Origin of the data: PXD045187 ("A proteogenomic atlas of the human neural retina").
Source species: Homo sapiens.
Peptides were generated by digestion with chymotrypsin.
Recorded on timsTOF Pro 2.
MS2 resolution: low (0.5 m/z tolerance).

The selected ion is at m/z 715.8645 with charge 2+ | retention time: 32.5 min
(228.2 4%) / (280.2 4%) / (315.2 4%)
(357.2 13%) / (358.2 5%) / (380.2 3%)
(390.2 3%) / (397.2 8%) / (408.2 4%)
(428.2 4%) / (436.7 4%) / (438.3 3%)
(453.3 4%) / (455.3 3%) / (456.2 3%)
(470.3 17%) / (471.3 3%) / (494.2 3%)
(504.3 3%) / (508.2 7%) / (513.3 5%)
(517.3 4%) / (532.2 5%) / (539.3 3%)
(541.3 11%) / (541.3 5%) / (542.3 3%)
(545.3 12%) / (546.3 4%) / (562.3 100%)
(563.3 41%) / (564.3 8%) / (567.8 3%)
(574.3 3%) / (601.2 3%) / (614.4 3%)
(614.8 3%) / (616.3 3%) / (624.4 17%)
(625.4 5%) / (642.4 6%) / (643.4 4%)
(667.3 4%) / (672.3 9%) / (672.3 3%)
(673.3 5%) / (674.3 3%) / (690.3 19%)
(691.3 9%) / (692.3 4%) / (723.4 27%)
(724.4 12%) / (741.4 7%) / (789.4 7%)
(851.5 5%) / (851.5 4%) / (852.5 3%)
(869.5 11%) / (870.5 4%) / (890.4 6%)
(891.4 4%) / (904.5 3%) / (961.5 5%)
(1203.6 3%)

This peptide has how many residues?
13 residues.

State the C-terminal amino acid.
F, that is, phenylalanine.

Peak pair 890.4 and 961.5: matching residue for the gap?
The observed gap, 71.1, agrees with the residue mass of alanine (A), 71.0.

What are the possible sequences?
NIELATVQPGQNF [99%]

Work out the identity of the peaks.
280.2 is y2, 408.2 is y3, 562.3 is y5, 690.3 is y6, 789.4 is y7, 890.4 is y8, 961.5 is y9, 1203.6 is y11, 228.2 is b2, 357.2 is b3, 470.3 is b4, 541.3 is b5, 642.4 is b6, 741.4 is b7, 869.5 is b8, 390.2 is y3-H2O, 545.3 is y5-NH3, 672.3 is y6-H2O, 453.3 is b4-NH3, 624.4 is b6-H2O, 723.4 is b7-H2O, 851.5 is b8-H2O, 513.3 is a5, 614.4 is a6, 471.3 is b4+i, 546.3 is y5-NH3+i, 563.3 is y5+i, 691.3 is y6+i, 870.5 is b8+i, 891.4 is y8+i

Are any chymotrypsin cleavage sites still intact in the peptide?
It contains 1, located after L4.

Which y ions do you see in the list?
y2, y3, y5, y6, y7, y8, y9 and y11.

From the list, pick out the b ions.
b2, b3, b4, b5, b6, b7 and b8.